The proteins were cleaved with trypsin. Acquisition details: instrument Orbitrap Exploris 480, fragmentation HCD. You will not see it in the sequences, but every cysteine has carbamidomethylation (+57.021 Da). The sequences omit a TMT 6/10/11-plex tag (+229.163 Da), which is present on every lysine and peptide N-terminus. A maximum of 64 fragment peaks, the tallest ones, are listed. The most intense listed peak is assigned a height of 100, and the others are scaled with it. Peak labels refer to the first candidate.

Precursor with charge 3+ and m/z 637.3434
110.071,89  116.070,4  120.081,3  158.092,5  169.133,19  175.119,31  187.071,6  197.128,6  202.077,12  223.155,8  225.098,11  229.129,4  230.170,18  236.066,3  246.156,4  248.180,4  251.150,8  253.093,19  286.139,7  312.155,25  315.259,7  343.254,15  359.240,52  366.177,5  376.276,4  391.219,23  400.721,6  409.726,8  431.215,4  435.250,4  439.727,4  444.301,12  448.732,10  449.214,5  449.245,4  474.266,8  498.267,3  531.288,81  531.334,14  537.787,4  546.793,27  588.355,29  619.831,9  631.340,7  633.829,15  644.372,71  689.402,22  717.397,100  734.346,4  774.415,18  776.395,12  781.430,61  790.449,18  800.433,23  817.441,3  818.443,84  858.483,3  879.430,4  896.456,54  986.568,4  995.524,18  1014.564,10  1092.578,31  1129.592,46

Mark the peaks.
110.071: Imm-H
158.092: y1-NH3
169.133: PV-CO internal
175.119: y1
187.071: GE internal
197.128: PV internal
223.155: HL-CO internal
225.098: DH-CO internal
229.129: y2-NH3
230.170: cleaved tag
246.156: y2
251.150: HL internal
253.093: DH internal
286.139: LGD internal
312.155: PVD internal
315.259: a1
343.254: b1
359.240: y3
366.177: DHL internal
391.219: y7^2+
439.727: y8-H2O^2+
444.301: b2
448.732: y8^2+
449.214: PVDH internal
474.266: y4
498.267: y9^2+
531.288: y5
531.334: b3
537.787: y10-H2O^2+
546.793: y10^2+
588.355: b4
631.340: parent-H2O^3+
633.829: b10^2+
644.372: y6
689.402: a5
717.397: b5
776.395: b13^2+
781.430: y7
790.449: a6
800.433: b6-H2O
818.443: b6
879.430: y8-NH3
896.456: y8
986.568: a8
995.524: y9
1014.564: b8
1092.578: y10
1129.592: b9

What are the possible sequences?
LTSGETPVDHLGDLAR
Posterior probability: 99%
Competing matches: none

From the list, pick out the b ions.
b1, b2, b3, b4, b5, b6, b8, b9, b10 and b13.